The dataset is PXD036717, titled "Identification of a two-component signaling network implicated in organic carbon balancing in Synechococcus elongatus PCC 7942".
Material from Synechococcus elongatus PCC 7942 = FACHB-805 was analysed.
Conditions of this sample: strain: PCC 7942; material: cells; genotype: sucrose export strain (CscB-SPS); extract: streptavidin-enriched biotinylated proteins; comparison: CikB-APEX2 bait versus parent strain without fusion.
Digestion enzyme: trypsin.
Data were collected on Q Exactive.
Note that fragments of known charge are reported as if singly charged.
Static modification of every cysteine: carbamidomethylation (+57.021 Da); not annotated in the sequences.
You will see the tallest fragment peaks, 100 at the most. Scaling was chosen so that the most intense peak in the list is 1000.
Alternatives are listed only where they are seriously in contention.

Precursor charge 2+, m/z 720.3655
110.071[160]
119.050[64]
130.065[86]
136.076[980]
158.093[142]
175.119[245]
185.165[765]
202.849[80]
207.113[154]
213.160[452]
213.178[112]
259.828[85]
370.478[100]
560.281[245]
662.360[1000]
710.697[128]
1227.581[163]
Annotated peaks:
- y1 +R, 175.119
- y5, 662.360
- y10, 1227.581
- b2 +IV, 213.160
- y1-NH3, 158.093
- a2, 185.165
- Imm-Y, 136.076
What it could be:
* IVYATDDPQVYR | fairly high
Molecular formula: C65H98N16O21; Monoisotopic mass: 1438.7092 Da; Precursor mass error: +5.0 ppm; Share of listed intensity explained: 76%; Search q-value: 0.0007; Precursor neutral mass: 1438.716 Da